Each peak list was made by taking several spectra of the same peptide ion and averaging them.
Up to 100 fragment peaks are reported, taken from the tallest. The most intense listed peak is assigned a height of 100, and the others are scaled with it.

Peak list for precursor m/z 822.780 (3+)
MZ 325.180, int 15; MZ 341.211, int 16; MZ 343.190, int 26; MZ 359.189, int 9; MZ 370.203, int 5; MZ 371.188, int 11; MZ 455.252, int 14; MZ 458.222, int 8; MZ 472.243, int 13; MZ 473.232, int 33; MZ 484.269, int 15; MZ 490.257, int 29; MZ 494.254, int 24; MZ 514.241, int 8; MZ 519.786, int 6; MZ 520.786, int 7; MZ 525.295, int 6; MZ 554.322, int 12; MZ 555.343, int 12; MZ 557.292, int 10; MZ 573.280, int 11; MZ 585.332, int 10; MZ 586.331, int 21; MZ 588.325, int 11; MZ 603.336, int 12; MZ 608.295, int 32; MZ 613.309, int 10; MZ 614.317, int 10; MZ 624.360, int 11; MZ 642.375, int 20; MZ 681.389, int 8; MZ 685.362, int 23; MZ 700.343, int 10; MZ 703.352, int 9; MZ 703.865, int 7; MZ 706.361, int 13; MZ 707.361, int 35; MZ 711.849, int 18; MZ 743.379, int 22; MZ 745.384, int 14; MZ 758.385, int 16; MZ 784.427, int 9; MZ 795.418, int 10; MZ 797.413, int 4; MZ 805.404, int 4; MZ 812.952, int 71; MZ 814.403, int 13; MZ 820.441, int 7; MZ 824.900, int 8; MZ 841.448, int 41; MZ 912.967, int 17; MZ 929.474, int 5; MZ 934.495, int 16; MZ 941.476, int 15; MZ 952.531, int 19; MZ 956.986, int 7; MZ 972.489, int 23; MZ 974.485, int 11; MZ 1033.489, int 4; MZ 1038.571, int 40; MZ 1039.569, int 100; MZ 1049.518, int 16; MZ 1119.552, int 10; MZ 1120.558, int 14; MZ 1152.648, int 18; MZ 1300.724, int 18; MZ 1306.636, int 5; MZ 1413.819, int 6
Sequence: VASIALSPNVPGQIFMGVMVNPPK (prob. 0.90)
Molecular formula: C112H184N28O30S2; Backbone bonds with an ion: 11 of 23
Ions assigned: 341.211 = y_3, 343.190 = internal ASIA, 455.252 = y_4, 554.322 = y_5, 555.343 = b_6, 624.360 = b_7-H2O, 642.375 = b_7, 685.362 = y_6, 784.427 = y_7, 841.448 = y_8, 912.967 = y_17^2, 952.531 = b_10, 972.489 = y_9, 1119.552 = y_10, 1120.558 = y_10 M+1

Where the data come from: Sample from Zea mays. Tandem mass spectra were obtained by CID.